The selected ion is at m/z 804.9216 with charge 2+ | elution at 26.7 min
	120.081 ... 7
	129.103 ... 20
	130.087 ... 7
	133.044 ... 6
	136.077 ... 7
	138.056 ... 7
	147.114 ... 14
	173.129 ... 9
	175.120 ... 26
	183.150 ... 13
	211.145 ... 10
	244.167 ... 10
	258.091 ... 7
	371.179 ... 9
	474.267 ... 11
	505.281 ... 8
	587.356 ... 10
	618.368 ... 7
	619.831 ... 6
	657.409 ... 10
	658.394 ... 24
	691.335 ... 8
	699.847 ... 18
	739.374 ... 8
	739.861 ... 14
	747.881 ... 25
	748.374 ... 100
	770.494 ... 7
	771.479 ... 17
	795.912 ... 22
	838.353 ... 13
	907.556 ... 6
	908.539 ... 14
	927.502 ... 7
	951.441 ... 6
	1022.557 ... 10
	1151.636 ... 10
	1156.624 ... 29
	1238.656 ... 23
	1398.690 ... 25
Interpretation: LPC(+57.02)SENHLALALN(+0.98)R [good]
Chemical formula: C68H113N21O22S
Precursor error: +12.2 ppm
Matched intensity: 68%
Cleavages seen: 10 of 13
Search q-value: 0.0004
From protein: Albumin (ALB, P35747)
Neutral mass: 1607.829 Da
Order not shown by the fragments: E5-N6, A11-N13
Ion assignments:
- 133.04: imm. C(cam)
- 175.12: y1
- 183.15: a2
- 211.15: b2
- 258.09: internal-PC(+57.02)
- 371.18: b3
- 474.27: y4
- 587.36: y5
- 619.83: y11++
- 658.39: y6
- 691.34: y12-NH3++
- 699.85: y12++
- 739.37: y13-H2O++
- 739.86: y13-NH3++
- 748.37: y13++
- 771.48: y7
- 795.91: p-H2O++
- 838.35: b7
- 908.54: y8
- 951.44: b8
- 1151.64: y10
- 1238.66: y11
- 1398.69: y12

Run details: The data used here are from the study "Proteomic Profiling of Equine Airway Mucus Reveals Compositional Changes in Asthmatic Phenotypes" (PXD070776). The sample was obtained from Equus caballus. Recorded for this sample: material: airway mucus from bronchoalveolar lavage fluid; extract: Alcian Blue precipitated mucus pellet, FASP tryptic digest. The peptides come from proteins digested with trypsin. MS instrument: Q Exactive HF | fragmentation: HCD.